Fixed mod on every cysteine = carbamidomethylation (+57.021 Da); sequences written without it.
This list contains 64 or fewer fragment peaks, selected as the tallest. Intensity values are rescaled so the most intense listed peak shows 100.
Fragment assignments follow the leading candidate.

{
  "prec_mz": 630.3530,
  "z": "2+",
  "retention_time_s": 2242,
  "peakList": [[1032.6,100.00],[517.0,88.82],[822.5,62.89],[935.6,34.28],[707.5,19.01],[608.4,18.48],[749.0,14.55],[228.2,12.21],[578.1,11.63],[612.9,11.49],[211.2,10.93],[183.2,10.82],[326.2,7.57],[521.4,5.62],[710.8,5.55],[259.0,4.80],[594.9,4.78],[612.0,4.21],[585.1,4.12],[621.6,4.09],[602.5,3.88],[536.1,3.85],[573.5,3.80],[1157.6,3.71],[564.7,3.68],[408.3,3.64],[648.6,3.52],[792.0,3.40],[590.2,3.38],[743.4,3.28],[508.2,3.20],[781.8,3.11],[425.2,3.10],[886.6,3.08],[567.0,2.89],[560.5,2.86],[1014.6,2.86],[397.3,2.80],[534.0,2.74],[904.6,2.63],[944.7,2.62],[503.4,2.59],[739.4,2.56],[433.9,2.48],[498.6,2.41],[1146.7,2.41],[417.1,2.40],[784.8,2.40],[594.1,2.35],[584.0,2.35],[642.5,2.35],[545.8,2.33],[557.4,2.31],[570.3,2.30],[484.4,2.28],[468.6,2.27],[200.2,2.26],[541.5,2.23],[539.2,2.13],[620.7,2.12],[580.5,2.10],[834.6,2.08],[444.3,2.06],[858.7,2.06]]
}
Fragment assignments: 408.3: y4, 521.4: y5 +L, 608.4: y6 +S, 707.5: y7 +V, 822.5: y8 +D, 935.6: y9 +L, 1032.6: y10 +P, 517.0: y10++, 1146.7: y11 +N, 228.2: b2 +LN, 739.4: b7, 1014.6: y10-H2O, 211.2: b2-NH3, 834.6: b8-H2O, 200.2: a2
Top hit: LNPLDVSLGGFK
Confidence in the match: 0.99
Calculated mass: 1258.6921 Da
Error: -0.5 ppm
Matched intensity: 66%
Backbone bonds with an ion: 8 of 11
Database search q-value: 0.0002

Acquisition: Proteins were cut into peptides with trypsin. The spectra were recorded on Orbitrap Fusion Lumos. Fragment tolerance: 0.5 m/z.